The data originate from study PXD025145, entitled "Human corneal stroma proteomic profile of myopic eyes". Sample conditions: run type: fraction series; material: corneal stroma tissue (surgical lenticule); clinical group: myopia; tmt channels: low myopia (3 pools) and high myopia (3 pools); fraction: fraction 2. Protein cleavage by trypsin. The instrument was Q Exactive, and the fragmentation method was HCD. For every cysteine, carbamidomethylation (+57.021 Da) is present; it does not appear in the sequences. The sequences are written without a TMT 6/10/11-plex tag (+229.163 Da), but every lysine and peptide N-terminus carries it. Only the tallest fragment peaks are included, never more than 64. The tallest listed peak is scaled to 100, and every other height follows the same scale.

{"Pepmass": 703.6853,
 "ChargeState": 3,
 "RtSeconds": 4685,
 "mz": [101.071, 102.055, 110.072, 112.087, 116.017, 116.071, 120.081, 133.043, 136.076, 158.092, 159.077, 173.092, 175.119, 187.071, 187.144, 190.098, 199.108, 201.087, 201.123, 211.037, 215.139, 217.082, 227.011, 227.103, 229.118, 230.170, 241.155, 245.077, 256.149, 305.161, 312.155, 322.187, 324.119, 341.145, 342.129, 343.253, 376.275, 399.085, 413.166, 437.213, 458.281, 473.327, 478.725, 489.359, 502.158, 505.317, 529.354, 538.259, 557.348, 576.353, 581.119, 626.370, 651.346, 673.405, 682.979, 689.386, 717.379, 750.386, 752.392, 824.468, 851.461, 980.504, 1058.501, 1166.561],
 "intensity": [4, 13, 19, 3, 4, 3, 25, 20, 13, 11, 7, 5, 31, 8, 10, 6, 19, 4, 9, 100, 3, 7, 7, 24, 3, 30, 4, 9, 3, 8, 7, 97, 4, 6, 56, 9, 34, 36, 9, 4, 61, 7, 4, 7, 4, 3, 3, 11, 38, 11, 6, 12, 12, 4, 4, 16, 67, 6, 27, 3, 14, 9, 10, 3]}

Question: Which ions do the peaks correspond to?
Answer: y1 +R = 175.119; y2 +F = 322.187; y3 +D = 437.213; y4 +T = 538.259; y5 +L = 651.346; y6 +T = 752.392; y7 +V = 851.461; y8 +E = 980.504; y10 +N(deam)A = 1166.561; b1 +I = 343.253; b2 +D = 458.281; b3 +V = 557.348; b4 +C = 717.379; b7 +PEN(deam) = 1058.501; y1-NH3 = 158.092; y2-NH3 = 305.161; a3 = 529.354; a4 = 689.386; int(N(deam)A-CO) = 159.077; int(AE-CO) = 173.092; int(N(deam)A) = 187.071; int(TL-CO) = 187.144; int(PE-CO) = 199.108; int(AE) = 201.087; int(VT) = 201.123; int(TL) = 215.139; int(TD) = 217.082; int(PE) = 227.103; int(EV) = 229.118; int(EN(deam)) = 245.077; int(PEN(deam)-H2O) = 324.119; int(PEN(deam)) = 342.129; int(PEN(deam)A) = 413.166; int(CPEN(deam)) = 502.158; imm. E = 102.055; imm. R-NH3 = 112.087; imm. F = 120.081; imm. C(cam) = 133.043; cleaved tag = 230.170

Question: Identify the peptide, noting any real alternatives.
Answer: {"IDVCPEN(deam)AEVTLTDFR": "98%"}